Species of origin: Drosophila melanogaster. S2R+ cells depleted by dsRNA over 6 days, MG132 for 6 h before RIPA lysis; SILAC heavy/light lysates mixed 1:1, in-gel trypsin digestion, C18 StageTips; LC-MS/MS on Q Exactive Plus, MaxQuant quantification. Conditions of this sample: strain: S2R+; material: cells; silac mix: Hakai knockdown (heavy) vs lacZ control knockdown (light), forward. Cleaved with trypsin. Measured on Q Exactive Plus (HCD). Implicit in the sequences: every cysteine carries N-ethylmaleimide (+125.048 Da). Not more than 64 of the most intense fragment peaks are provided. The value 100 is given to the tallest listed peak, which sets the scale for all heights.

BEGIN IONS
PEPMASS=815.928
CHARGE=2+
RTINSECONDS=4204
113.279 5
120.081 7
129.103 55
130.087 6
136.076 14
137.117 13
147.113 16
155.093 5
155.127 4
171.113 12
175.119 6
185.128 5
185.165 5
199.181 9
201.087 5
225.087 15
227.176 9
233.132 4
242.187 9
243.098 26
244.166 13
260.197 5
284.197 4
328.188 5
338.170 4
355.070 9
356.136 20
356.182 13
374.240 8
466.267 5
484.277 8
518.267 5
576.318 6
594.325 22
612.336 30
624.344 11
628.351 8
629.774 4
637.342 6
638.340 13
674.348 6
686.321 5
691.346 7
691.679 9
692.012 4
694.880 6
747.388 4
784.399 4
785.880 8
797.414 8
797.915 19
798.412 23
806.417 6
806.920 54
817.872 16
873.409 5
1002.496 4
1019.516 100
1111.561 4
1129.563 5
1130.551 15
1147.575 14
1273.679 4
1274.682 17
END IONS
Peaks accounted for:
120.081 → immonium F
129.103 → y1-18
130.087 → y1-17
147.113 → y1
185.128 → internal-AL
225.087 → b2-18
242.187 → y2-18
243.098 → b2
260.197 → y2
328.188 → a3
338.170 → b3-18
356.182 → b3
374.240 → y3
466.267 → b4-18
484.277 → b4
594.325 → b5-18
612.336 → b5
638.340 → y11^2+
674.348 → y6
694.880 → y12^2+
806.920 → parent-18^2+
1002.496 → y9-17
1019.516 → y9
1129.563 → y10-18
1130.551 → y10-17
1147.575 → y10
Peptide: (+42.01)-EALKQPTFANDNIK - 0.80